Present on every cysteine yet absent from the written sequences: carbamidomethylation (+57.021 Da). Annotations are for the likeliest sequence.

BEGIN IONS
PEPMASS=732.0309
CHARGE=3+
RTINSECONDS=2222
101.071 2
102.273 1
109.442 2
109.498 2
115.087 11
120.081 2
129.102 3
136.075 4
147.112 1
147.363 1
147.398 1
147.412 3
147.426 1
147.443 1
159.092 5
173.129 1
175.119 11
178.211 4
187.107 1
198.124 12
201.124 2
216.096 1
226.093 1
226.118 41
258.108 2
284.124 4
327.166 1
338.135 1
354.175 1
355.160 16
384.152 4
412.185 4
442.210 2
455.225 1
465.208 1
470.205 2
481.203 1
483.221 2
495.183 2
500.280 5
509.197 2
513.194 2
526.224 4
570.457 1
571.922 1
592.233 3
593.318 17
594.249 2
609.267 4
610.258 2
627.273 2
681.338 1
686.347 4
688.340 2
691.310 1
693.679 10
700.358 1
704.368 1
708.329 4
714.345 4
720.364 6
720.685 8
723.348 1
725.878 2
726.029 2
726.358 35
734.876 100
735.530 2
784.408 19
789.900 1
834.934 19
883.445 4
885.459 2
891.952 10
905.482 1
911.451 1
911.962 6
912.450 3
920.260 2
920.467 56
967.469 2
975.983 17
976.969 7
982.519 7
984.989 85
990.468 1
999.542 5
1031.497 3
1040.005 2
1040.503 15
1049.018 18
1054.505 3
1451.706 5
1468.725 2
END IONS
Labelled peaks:
| m/z | ion |
|---|---|
| 175.119 | y(1) +R |
| 999.542 | y(8) |
| 500.280 | y(8)²⁺ |
| 593.318 | y(9)²⁺ +W |
| 686.347 | y(11)²⁺ +GE |
| 1468.725 | y(12) +P |
| 734.876 | y(12)²⁺ |
| 784.408 | y(13)²⁺ +V |
| 834.934 | y(14)²⁺ +T |
| 891.952 | y(15)²⁺ +N |
| 920.467 | y(16)²⁺ +G |
| 984.989 | y(17)²⁺ +E |
| 1049.018 | y(18)²⁺ +Q |
| 226.118 | b(2) +PQ |
| 355.160 | b(3) +E |
| 412.185 | b(4) +G |
| 526.224 | b(5) +N |
| 627.273 | b(6) +T |
| 885.459 | y(7)-NH3 |
| 982.519 | y(8)-NH3 |
| 1451.706 | y(12)-NH3 |
| 725.878 | y(12)-H2O²⁺ |
| 883.445 | y(15)-NH3²⁺ |
| 911.451 | y(16)-H2O²⁺ |
| 911.962 | y(16)-NH3²⁺ |
| 975.983 | y(17)-H2O²⁺ |
| 1040.005 | y(18)-H2O²⁺ |
| 1040.503 | y(18)-NH3²⁺ |
| 338.135 | b(3)-NH3 |
| 509.197 | b(5)-NH3 |
| 609.267 | b(6)-H2O |
| 708.329 | b(7)-H2O |
| 198.124 | a(2) |
| 327.166 | a(3) |
| 726.029 | precursor-H2O³⁺ |
| 173.129 | int(TV-CO) |
| 187.107 | int(SV) |
| 201.124 | int(TV) |
| 216.096 | int(NT) |
| 258.108 | int(QE) |
| 284.124 | int(PGE) |
| 470.205 | int(PGEW) |
| 101.071 | Q immonium |
| 159.092 | W immonium |
| 912.450 | y(16)-NH3²⁺ isotope |
Ranked matches:
- PQEGNTVPGEWPWQASVRR (prob. 99%)
Modified residues: none
Elemental formula: C97H144N30O29
Monoisotopic mass: 2193.0715 Da
Error: -0.3 ppm
Measured neutral mass: 2193.071 Da

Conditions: Sample conditions: run type: standard; material: synthetic tryptic peptide pool. These are HCD spectra acquired on Orbitrap Fusion ETD. No biological sample was used; the peptides were synthesised.